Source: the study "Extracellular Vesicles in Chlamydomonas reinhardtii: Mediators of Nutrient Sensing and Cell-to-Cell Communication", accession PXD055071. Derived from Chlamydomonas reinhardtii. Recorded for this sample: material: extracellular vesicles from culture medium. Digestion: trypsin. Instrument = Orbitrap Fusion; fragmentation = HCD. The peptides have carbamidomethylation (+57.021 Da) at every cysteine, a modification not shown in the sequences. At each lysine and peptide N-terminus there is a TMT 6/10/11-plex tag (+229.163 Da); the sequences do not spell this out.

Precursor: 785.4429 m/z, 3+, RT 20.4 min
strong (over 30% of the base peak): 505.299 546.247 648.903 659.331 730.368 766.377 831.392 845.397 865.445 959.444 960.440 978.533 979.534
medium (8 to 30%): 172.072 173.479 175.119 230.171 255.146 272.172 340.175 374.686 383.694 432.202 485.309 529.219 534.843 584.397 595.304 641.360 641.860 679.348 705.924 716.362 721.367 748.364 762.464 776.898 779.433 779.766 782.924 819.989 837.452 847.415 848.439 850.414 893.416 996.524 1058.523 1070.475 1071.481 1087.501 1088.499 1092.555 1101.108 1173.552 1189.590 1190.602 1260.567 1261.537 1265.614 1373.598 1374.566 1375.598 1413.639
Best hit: KEPVGVIDNIDGSSPNVR
Match probability: 0.90
PTMs: only the fixed ones
Molecular formula: C96[13C]8H174N26[15N]2O33
Monoisotopic mass: 2353.3007 Da
Measured neutral mass: 2353.307 Da
Stretches of unproven order: K1-G5, G12-V17
Labelled peaks: 175.119 y1, 716.362 y7, 831.392 y8, 1058.523 y10, 1173.552 y11, 485.309 b5(2+), 534.843 b6(2+), 648.903 b8(2+), 705.924 b9(2+), 762.464 b10(2+), 819.989 b11(2+), 779.433 precursor-H2O(3+), 779.766 precursor-NH3(3+), 230.171 intact tag